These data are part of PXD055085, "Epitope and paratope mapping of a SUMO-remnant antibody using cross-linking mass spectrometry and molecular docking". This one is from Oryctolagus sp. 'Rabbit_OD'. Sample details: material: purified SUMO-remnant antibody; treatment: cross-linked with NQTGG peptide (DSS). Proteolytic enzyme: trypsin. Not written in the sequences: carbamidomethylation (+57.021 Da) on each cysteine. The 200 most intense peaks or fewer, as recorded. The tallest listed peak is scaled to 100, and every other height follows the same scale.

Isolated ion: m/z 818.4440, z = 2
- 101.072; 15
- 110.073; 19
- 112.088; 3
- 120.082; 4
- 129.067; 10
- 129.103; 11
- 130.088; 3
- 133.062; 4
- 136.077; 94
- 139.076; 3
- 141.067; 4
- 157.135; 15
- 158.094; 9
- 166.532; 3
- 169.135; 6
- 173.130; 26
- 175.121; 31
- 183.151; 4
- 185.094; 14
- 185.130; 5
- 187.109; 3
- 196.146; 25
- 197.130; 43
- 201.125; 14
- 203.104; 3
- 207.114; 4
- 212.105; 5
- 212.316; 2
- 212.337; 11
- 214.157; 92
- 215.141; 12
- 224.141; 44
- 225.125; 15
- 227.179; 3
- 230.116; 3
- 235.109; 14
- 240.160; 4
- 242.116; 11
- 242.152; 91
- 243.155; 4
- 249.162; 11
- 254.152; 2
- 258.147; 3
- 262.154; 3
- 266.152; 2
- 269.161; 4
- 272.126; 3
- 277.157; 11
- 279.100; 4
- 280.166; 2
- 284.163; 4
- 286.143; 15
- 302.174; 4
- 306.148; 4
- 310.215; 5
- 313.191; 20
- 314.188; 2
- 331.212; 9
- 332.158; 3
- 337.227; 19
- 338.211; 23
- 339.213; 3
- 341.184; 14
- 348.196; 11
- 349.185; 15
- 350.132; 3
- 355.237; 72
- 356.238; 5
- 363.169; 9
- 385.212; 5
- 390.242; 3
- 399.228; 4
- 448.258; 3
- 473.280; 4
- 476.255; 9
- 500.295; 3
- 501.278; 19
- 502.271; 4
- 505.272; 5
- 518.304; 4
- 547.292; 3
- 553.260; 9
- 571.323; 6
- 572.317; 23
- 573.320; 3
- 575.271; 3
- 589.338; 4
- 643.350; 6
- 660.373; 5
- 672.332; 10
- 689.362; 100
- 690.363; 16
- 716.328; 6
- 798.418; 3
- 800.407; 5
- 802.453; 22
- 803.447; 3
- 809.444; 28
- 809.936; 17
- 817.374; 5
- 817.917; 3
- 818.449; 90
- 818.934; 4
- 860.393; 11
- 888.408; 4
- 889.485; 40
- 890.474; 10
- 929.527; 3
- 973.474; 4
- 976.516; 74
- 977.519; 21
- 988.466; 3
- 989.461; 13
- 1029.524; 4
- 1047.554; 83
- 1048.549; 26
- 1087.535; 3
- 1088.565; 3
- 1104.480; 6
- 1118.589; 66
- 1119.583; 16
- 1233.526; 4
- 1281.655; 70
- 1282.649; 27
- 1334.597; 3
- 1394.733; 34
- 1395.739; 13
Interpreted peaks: no assignments
Matches: not identified
Neutral mass: 1634.873 Da